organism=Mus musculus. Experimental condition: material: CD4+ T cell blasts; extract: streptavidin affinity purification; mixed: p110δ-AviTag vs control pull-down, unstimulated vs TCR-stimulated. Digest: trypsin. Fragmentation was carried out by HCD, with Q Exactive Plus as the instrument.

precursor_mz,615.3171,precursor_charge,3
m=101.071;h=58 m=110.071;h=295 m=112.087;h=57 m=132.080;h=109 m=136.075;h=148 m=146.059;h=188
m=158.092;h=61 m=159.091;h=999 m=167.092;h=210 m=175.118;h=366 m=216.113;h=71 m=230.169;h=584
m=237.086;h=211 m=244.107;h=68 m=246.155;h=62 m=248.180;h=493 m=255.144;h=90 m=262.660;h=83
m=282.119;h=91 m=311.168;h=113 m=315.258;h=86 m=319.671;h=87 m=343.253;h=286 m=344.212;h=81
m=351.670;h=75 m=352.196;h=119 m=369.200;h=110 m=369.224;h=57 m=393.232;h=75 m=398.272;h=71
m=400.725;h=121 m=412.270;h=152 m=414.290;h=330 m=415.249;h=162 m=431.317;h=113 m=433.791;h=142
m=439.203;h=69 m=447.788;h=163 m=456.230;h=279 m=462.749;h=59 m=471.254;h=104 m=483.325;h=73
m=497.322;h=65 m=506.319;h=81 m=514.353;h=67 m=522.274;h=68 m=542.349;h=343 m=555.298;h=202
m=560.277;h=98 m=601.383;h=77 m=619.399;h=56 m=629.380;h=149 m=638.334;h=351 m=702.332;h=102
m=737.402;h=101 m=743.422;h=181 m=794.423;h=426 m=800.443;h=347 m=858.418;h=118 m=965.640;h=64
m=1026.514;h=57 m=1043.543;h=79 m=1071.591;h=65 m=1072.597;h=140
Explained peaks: 101.071 Q immonium, 110.071 H immonium, 112.087 R-NH3 immonium, 158.092 y1-NH3+, 159.091 W immonium, 175.118 y1+, 216.113 internal GW-CO, 230.169 tag ion, 244.107 internal GW, 282.119 internal SH[+57.0215], 315.258 a1+, 319.671 y5-CH4SO++, 343.253 b1+, 351.670 y5++, 369.200 y2+, 414.290 b2+, 439.203 y3-NH3+, 456.230 y3+, 514.353 a3+, 542.349 b3+, 555.298 y4+, 601.383 a4+, 629.380 b4+, 638.334 y5-CH4SO+, 702.332 y5+, 737.402 y6-CH4SO+, 743.422 b5+, 794.423 y7-CH4SO+, 800.443 b6+, 858.418 y7+, 1026.514 b8-NH3+, 1043.543 b8+
Putative peptide: [+229.1629]-LAQSNGWGVM[+15.9949]VSH[+57.0215]R 90%
Modified residues: a TMT 6/10/11-plex tag on the N-terminus, oxidation on M10 and carbamidomethylation on H13
Molecular formula: C76[13C]4H127N24[15N]O23S
Calculated mass: 1842.9362 Da
Bond coverage: 13 of 13
Measured neutral mass: 1842.929 Da
Order taken from the database: none